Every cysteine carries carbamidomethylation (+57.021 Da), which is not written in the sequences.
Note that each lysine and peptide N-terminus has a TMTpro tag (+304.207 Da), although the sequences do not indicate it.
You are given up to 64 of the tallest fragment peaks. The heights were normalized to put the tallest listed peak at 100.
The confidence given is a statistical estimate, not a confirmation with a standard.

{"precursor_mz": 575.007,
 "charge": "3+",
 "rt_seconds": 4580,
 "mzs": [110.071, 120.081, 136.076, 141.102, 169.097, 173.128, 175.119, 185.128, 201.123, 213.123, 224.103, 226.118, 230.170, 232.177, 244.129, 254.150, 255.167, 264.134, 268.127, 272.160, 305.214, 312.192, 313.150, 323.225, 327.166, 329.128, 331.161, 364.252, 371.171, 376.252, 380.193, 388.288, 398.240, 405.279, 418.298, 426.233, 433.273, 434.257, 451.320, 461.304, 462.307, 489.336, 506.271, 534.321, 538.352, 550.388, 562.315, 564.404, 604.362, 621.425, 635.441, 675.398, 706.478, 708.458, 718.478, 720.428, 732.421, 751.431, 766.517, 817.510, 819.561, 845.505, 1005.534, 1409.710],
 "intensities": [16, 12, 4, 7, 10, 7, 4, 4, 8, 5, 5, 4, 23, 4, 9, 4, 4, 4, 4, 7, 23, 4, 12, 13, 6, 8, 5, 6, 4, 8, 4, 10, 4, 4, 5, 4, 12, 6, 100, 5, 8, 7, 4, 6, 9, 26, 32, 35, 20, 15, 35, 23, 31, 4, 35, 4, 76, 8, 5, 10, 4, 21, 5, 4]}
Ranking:
- QELGICPAVK, confident
Molecular formula: C64[13C]14H133N15[15N]4O21S
Monoisotopic mass: 1721.9995 Da
Protein's organism: Mus musculus
Annotation:
| m/z | ion |
|---|---|
| 141.10 | int PA-CO |
| 169.10 | int PA |
| 305.21 | whole tag |
| 329.13 | int CPA |
| 405.28 | a1 |
| 433.27 | b1 |
| 451.32 | y1 |
| 534.32 | a2 |
| 550.39 | y2 |
| 562.32 | b2 |
| 621.43 | y3 |
| 675.40 | b3 |
| 718.48 | y4 |
| 732.42 | b4 |
| 817.51 | a5 |
| 845.51 | b5 |
| 1005.53 | b6 |

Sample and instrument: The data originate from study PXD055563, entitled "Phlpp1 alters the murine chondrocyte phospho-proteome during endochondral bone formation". The sample was obtained from Mus musculus. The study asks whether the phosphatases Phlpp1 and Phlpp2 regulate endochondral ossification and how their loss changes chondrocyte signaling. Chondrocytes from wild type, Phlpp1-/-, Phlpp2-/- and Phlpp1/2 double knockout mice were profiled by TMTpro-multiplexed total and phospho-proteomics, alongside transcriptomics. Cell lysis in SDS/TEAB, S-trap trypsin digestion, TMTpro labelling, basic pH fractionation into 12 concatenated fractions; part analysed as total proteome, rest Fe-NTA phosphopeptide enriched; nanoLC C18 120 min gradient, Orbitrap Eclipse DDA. Digested with trypsin.